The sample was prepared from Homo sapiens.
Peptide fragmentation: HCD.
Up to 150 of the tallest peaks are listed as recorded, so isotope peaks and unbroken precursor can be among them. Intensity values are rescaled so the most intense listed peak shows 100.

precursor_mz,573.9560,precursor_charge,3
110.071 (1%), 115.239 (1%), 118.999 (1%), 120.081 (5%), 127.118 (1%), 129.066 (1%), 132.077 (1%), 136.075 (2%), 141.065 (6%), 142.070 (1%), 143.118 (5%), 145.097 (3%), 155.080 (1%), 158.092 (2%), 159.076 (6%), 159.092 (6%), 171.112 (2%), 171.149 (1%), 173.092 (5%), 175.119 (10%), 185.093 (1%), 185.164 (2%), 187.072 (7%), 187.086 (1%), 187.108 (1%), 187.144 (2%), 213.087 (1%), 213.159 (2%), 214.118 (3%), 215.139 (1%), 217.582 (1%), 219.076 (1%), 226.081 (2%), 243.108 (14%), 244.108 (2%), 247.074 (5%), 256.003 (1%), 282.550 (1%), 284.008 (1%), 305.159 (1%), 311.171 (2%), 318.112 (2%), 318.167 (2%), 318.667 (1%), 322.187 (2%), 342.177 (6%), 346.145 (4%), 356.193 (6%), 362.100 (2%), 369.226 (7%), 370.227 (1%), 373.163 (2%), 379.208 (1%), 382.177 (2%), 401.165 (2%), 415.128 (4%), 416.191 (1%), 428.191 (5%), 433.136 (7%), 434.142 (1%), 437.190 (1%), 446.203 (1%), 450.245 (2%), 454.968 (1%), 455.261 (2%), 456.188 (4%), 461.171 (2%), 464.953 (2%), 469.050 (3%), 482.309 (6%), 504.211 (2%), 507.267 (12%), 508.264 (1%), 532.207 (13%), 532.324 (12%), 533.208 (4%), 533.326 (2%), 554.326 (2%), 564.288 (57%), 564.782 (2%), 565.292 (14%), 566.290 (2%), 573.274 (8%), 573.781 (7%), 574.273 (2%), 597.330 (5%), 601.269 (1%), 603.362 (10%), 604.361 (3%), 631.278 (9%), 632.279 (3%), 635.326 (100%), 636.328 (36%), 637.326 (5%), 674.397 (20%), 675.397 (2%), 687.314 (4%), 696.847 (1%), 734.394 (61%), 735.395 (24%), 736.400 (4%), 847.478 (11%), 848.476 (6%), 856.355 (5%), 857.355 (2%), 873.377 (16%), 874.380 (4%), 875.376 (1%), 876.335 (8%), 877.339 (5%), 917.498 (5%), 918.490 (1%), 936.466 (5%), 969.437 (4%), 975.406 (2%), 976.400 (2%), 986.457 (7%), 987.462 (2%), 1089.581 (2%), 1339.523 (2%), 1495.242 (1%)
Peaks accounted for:
y(1) 175.119
y(2) 322.187
y(3) 450.245
y(4) 507.267
y(5) 564.288
y(6) 635.326
y(6)^2 318.167
y(7) 734.394
y(8) 847.478
y(10) 1089.581
b(2) 187.072
b(3) 318.112
b(4) 433.136
b(5) 532.207
b(6) 631.278
b(8) 873.377
b(9) 986.457
y(1)-17 158.092
y(2)-17 305.159
b(4)-18 415.128
b(8)-17 856.355
b(9)-17 969.437
a(2) 159.076
a(5) 504.211
int AG 129.066
int VA-28 143.118
int VA 171.112
int LV-28 185.164
int LV 213.159
int VN 214.118
int NQ 243.108
int DM 247.074
int VNQ 342.177
int MDV 346.145
int NQL 356.193
int DMD 362.100
int VNQL 455.261
int DMDV 461.171
imm F 120.081
y(6)^2+i 318.667
b(4)+i 434.142
b(5)+i 533.208
y(5)+i 565.292
b(6)+i 632.279
y(6)+i 636.328
y(6)+2i 637.326
y(7)+i 735.395
y(7)+2i 736.400
y(8)+i 848.476
b(8)-17+i 857.355
b(8)+i 874.380
b(8)+2i 875.376
b(9)+i 987.462
Interpretation: ADMDVVNQLVAGGQFR [very strong]
Modifications: none | Elemental formula: C73H118N22O24S | Calculated mass: 1718.8410 Da | Mass error: +3.0 ppm | Intensity explained: 72% | Protein match: Synaptophysin (SYP, P08247) | Location: 5-20 | Measured neutral mass: 1718.846 Da | Residues whose order the peaks leave open: A1-D2, N7-Q8